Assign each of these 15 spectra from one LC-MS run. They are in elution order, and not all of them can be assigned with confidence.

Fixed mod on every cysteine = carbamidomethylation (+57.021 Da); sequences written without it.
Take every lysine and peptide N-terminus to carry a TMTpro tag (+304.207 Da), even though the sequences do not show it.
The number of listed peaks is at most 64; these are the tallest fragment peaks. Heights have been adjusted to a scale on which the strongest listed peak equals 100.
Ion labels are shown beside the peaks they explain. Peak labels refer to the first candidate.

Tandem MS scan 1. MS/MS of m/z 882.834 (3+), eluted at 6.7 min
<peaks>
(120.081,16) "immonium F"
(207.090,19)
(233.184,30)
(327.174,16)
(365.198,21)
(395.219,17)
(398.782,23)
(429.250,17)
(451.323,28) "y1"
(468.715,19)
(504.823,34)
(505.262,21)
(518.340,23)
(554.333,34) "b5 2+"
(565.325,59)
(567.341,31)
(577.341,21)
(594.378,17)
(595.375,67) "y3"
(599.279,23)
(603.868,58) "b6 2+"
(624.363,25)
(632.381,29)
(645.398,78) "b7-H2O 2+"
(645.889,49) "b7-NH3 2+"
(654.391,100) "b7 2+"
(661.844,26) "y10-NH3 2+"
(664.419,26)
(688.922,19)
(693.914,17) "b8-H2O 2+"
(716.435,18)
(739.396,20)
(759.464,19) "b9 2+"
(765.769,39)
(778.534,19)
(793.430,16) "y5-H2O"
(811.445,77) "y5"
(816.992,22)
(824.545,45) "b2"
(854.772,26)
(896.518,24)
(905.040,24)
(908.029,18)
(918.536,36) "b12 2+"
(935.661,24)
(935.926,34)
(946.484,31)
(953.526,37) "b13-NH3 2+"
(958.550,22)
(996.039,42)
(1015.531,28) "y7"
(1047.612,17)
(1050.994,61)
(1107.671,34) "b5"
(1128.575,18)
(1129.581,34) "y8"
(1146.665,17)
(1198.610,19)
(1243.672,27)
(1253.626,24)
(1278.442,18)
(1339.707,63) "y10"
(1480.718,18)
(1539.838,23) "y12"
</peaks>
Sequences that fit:
1. SKPADVTPLNGFSEGSK - 99%

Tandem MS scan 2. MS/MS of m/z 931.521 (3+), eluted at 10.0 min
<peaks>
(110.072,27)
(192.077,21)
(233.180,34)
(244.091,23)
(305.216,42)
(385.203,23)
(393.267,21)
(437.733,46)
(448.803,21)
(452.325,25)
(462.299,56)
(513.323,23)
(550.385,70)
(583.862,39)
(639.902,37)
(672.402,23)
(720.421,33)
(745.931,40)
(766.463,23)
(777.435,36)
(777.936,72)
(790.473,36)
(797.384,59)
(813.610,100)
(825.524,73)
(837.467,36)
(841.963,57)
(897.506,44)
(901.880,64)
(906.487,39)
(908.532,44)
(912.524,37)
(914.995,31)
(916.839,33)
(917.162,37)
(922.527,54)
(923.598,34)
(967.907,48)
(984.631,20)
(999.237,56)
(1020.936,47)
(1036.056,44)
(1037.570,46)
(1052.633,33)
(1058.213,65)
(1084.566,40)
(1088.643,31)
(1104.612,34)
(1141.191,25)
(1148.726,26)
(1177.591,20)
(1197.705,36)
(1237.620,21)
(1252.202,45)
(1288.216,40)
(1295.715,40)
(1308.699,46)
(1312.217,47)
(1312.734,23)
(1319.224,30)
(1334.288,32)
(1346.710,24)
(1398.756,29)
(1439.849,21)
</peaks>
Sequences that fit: no confident match

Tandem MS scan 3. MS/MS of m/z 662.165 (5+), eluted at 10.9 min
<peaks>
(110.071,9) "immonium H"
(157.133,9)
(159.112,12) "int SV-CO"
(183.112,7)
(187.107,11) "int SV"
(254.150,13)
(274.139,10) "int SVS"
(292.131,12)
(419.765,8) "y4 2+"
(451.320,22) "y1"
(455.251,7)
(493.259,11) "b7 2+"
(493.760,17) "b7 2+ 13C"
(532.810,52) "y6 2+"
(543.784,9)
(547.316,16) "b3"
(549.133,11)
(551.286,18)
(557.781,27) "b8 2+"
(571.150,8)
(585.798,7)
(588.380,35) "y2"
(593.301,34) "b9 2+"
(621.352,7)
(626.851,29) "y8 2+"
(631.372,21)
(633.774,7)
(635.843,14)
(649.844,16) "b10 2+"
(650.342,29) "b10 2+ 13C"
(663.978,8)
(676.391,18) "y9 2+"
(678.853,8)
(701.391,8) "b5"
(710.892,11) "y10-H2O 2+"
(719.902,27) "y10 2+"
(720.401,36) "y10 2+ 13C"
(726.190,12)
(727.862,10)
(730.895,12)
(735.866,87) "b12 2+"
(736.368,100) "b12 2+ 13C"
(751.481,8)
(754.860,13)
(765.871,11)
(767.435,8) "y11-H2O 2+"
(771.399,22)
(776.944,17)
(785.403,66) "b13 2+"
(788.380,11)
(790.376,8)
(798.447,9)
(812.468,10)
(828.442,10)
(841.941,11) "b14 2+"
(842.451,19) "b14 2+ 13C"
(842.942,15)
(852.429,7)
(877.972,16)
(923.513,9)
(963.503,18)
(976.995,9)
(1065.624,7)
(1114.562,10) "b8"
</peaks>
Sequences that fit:
1. GANPGFHEAIGDVLALSVSTPEHLHK with an M+2 precursor - 99%

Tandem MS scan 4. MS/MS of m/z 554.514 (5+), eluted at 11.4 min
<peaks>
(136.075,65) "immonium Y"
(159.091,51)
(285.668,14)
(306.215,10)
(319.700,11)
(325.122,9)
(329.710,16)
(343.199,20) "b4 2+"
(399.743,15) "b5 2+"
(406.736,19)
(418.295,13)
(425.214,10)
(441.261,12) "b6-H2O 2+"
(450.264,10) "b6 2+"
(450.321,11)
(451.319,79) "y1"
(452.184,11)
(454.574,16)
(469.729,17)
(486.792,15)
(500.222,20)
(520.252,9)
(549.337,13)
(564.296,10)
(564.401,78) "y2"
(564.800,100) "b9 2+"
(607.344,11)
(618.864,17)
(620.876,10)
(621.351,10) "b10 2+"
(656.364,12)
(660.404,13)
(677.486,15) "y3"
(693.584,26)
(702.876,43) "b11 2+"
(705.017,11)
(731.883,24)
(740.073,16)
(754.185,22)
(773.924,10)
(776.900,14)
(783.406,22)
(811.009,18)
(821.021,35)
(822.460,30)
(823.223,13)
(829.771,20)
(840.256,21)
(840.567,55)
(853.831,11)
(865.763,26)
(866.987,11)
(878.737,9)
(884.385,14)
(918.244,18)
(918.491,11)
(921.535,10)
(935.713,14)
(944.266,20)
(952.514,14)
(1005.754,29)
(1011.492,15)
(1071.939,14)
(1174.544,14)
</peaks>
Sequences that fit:
1. VGSHITGGDIYGIVSENSLIK with an M+1 precursor - 90%

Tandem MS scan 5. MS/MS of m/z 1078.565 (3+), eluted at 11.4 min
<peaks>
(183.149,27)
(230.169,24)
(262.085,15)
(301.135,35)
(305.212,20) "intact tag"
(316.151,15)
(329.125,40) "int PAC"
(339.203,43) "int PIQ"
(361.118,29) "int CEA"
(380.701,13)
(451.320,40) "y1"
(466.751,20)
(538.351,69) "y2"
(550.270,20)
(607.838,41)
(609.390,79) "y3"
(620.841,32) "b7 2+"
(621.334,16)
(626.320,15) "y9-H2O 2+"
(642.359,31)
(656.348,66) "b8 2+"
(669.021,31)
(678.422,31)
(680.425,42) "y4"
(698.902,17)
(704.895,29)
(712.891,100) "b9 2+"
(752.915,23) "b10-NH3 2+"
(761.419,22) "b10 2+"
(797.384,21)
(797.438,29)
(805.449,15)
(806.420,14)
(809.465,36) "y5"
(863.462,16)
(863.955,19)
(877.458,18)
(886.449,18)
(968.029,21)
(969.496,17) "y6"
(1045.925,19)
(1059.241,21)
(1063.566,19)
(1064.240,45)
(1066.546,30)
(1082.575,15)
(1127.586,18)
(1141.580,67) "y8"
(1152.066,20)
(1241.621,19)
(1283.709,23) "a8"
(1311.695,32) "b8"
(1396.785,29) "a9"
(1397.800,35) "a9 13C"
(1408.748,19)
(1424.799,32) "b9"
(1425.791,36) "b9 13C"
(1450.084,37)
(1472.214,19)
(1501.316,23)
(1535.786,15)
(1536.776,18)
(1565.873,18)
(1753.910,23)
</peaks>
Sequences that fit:
1. LFREEFNALPACPIQATCEAASK with an M+2 precursor - 99%

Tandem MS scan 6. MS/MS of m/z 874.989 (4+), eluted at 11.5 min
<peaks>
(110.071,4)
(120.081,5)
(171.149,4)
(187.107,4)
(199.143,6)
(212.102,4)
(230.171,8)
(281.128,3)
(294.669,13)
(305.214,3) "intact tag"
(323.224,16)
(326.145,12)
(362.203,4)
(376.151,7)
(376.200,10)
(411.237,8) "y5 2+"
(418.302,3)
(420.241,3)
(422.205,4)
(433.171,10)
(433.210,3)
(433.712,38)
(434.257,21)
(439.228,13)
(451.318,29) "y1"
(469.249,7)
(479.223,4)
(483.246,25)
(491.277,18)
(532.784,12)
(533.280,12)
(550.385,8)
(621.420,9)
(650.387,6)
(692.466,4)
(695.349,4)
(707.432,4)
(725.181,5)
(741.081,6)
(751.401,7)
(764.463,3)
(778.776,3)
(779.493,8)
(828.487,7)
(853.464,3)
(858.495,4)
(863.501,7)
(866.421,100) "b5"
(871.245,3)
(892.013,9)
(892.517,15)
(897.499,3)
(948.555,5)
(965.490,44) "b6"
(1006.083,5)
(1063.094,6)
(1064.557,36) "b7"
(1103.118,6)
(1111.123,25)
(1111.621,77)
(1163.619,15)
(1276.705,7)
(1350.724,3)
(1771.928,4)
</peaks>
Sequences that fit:
1. MDTDVVVLTTGVLVLITM[+15.9949]LPMIPQ[+0.9840]SGK - 55%
2. other - 45%

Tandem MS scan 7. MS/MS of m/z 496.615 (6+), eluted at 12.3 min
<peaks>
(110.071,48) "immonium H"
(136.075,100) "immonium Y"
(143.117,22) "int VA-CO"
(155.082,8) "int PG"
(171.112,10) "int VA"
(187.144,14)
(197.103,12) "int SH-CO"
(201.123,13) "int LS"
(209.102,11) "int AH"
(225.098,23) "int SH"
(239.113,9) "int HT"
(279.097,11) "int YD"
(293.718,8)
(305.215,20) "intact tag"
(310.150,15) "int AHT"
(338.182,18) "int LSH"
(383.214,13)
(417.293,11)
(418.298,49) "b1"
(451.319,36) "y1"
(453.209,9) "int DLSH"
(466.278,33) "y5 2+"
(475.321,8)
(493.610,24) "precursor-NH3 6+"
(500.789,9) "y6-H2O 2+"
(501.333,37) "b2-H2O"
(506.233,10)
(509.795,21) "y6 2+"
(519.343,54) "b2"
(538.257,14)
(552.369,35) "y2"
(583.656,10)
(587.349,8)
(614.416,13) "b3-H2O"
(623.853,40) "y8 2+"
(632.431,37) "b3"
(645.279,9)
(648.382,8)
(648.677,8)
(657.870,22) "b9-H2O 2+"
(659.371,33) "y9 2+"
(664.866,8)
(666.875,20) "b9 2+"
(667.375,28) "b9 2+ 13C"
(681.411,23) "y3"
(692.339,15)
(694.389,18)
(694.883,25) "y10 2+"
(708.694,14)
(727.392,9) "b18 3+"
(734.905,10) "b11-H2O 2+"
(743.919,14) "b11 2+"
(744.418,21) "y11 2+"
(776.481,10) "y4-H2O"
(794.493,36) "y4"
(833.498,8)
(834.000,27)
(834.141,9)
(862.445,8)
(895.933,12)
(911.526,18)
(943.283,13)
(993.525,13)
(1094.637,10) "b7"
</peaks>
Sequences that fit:
1. LTLYDIAHTPGVAADLSHIETK with an M+1 precursor - 99%

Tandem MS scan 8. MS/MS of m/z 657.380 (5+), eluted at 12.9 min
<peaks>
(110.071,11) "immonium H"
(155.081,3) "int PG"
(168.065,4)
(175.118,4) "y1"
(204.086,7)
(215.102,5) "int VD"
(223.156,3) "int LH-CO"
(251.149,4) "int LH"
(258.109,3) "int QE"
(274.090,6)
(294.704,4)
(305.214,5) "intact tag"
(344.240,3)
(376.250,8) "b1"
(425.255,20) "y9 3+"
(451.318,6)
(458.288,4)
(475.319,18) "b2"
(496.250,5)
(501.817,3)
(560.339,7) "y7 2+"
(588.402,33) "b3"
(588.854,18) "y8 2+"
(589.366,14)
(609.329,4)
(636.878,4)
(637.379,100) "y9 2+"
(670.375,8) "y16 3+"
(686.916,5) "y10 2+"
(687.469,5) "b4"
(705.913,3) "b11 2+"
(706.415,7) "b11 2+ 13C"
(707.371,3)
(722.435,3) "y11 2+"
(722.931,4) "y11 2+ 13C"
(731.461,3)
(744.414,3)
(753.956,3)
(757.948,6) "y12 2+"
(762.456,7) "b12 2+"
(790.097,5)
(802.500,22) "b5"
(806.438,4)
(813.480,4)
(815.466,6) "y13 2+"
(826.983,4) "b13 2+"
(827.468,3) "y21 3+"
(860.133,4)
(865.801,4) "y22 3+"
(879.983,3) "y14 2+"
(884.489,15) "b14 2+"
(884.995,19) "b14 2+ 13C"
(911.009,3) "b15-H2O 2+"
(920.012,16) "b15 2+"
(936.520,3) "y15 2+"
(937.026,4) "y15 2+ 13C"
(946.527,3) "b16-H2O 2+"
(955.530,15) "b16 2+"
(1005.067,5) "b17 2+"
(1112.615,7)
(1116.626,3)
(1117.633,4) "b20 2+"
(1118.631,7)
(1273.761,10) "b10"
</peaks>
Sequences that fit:
1. AVLVDLSGTLHIEDAAVPGAQEALKR with an M+1 precursor - 99%

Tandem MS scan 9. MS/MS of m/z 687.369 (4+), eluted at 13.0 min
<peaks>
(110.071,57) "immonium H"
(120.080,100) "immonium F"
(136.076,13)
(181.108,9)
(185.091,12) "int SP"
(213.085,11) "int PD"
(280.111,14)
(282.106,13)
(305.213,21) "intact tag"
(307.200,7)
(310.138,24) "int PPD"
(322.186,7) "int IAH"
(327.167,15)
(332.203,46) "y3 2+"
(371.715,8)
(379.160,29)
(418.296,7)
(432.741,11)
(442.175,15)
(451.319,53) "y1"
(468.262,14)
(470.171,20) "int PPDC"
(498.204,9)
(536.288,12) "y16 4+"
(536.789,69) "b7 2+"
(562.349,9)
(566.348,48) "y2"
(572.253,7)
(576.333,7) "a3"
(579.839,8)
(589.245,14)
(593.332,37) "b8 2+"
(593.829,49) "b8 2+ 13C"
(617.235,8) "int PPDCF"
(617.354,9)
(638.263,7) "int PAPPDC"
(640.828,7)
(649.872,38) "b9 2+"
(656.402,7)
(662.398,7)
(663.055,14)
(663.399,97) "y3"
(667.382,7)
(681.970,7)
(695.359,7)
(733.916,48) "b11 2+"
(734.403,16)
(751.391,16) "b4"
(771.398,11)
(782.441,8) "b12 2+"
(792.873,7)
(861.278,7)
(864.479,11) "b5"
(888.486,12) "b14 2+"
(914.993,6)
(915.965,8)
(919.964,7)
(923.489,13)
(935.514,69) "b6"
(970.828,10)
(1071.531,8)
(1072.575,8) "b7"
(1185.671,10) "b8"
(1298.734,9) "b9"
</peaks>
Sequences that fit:
1. DSPFIAHILPAPPDCFPDK with an M+1 precursor - 99%

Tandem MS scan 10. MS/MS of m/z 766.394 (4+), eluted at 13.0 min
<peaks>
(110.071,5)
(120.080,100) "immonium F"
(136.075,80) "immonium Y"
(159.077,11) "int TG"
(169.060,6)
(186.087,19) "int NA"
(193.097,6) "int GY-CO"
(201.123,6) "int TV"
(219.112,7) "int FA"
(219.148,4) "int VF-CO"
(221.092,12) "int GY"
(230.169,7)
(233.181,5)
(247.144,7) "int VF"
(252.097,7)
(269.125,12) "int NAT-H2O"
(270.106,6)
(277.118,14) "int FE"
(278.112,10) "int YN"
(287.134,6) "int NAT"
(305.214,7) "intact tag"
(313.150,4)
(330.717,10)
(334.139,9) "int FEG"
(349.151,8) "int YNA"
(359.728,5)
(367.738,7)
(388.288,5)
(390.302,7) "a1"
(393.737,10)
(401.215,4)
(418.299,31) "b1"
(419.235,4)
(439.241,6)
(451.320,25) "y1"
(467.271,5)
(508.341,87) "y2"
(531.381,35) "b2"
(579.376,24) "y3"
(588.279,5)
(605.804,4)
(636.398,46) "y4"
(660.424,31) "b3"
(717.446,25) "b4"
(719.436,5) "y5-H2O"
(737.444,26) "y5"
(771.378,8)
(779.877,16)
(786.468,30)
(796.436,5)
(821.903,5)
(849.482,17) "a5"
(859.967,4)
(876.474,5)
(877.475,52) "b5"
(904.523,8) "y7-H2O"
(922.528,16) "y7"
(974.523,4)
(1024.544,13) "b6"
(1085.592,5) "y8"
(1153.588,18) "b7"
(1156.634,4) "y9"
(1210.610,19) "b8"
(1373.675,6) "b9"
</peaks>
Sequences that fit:
1. LIEGCFEGYNATVFAYGQTGAGK with an M+1 precursor - 99%

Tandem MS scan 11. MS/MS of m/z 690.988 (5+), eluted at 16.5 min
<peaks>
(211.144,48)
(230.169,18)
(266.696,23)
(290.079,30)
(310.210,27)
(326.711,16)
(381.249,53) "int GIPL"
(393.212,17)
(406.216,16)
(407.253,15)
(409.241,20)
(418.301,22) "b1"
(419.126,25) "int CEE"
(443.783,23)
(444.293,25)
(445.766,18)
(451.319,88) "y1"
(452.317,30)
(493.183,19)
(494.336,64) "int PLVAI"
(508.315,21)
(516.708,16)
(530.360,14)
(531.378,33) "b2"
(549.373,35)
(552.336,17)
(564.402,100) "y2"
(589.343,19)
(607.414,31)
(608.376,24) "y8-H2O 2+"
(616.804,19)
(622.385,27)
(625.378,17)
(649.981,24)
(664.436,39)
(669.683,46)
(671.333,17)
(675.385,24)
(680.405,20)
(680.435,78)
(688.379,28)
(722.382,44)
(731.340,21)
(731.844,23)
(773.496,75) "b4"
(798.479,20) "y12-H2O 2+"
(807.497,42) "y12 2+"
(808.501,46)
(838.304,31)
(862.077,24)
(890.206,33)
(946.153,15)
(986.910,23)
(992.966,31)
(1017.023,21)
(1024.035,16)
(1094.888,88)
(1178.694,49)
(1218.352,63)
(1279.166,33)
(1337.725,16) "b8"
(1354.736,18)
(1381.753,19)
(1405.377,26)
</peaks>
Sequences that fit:
1. LLNQLQYCEEAGIPLVAIIGEQELK with an M+1 precursor - 90%

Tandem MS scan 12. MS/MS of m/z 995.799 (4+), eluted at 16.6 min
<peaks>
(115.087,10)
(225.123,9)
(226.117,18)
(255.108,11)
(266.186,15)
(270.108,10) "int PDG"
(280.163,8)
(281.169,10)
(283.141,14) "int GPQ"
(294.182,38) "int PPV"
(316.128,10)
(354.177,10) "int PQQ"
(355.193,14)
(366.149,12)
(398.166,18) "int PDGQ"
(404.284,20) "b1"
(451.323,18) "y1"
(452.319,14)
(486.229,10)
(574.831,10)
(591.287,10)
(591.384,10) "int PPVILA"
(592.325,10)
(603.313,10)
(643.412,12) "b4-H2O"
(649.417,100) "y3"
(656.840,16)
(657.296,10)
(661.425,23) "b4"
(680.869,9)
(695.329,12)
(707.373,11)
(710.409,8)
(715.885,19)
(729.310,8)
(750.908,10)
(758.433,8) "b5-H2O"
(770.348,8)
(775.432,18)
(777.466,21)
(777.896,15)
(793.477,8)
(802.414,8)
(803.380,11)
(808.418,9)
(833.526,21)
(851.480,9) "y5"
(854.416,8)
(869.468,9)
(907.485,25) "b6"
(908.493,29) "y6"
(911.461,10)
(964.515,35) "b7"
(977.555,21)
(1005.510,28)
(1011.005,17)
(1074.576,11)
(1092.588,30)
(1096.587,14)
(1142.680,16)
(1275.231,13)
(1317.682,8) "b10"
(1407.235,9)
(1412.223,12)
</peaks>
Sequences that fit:
1. VASVDMGPQQLPDGQSLPIPPVILAELGSDPTK with an M+2 precursor - 90%

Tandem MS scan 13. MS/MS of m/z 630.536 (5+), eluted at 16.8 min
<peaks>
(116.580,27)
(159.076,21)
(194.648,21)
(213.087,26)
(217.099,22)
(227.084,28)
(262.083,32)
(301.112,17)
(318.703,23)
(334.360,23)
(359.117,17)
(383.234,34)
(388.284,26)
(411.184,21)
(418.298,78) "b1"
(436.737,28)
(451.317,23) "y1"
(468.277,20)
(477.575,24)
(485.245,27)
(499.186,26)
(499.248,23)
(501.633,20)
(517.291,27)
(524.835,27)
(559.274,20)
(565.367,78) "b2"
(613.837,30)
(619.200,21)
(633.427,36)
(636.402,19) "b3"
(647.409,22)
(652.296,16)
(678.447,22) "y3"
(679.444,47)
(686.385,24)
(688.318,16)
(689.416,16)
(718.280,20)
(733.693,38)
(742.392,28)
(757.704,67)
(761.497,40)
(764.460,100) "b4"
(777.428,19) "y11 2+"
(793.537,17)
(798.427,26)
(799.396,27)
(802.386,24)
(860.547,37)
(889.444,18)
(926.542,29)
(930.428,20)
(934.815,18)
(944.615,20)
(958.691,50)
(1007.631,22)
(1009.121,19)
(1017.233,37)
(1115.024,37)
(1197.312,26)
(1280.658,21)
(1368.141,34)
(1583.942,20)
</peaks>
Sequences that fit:
1. LFAQLAGDDMEVSATELM[+15.9949]NILNK with an M+1 precursor - 65%
2. LFAQLAGDDM[+15.9949]EVSATELMNILNK with an M+1 precursor - 15%
3. other - 20%

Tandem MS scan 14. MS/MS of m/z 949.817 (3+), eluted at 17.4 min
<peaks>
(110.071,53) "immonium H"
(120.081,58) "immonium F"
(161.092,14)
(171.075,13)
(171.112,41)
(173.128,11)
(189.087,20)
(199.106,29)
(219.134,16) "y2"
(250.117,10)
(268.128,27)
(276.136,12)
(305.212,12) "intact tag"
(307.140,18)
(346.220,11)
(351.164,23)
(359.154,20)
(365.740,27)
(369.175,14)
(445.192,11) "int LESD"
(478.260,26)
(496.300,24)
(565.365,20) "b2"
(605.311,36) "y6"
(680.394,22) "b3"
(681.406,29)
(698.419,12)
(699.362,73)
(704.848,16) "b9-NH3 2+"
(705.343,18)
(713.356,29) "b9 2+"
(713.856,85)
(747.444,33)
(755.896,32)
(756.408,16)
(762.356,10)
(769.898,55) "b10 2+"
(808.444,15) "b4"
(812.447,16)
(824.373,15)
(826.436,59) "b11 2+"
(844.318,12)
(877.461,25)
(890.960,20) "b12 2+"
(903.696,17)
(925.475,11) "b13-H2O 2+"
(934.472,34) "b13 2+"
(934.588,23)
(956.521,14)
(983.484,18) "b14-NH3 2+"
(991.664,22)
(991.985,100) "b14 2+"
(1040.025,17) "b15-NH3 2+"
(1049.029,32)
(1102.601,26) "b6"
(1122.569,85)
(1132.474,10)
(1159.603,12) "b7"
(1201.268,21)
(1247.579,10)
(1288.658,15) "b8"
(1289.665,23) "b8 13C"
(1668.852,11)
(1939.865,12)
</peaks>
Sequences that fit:
1. LFDQFFGEHLLESDLFPTSTSL - 99%

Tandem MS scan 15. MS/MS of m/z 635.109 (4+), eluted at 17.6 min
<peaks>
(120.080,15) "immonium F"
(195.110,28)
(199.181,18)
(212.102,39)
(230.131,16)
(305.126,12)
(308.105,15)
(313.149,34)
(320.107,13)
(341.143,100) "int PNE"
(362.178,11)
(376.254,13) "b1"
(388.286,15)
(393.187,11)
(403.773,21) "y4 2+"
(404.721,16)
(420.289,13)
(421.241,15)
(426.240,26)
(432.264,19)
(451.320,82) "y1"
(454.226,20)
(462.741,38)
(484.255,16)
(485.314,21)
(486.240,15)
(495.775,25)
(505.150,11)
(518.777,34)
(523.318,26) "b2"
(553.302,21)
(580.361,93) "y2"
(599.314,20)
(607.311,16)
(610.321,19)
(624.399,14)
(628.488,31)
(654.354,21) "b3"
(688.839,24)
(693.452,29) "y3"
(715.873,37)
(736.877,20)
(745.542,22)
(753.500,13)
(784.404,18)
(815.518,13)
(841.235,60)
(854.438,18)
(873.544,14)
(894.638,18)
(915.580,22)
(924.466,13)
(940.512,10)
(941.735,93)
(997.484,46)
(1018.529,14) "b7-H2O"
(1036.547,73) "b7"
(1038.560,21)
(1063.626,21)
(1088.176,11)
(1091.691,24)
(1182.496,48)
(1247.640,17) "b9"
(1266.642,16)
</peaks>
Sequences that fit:
1. AFMT[-18.0106]ADLPNELIELLEK - 75%
2. AFMTAD[-18.0106]LPNELIELLEK - 10%
3. other - 15%

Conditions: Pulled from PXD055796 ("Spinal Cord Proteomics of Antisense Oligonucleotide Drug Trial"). The sample comes from Homo sapiens. The sample: run type: fraction series; material: spinal cord tissue; extract: high-pH reversed-phase peptide fraction; fraction: 05. The proteins were cleaved with trypsin. Mass spectrometer Orbitrap Astral, fragmentation HCD.